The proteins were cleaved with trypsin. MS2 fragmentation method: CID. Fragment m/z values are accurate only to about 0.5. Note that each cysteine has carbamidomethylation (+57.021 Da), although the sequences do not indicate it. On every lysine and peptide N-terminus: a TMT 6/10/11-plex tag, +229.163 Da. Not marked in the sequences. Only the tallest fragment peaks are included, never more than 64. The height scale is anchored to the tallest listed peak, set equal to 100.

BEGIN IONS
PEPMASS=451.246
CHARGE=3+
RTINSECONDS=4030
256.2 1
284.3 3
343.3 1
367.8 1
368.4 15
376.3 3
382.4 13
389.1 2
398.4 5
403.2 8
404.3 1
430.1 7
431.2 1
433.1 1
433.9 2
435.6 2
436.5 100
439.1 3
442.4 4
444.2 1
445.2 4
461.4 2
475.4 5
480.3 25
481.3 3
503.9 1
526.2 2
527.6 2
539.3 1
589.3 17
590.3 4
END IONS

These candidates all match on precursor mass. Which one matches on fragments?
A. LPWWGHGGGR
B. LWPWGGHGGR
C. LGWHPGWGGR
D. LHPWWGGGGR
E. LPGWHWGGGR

The answer is D.

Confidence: 99%
Identified fragments: 403.2 is y5; 436.5 is y8(2+) +PWW; 480.3 is b2 +LH; 382.4 is b4(2+) +PW; 475.4 is b5(2+) +W; 589.3 is y6 or b9(2+); 404.3 is y5+i; 481.3 is b2+i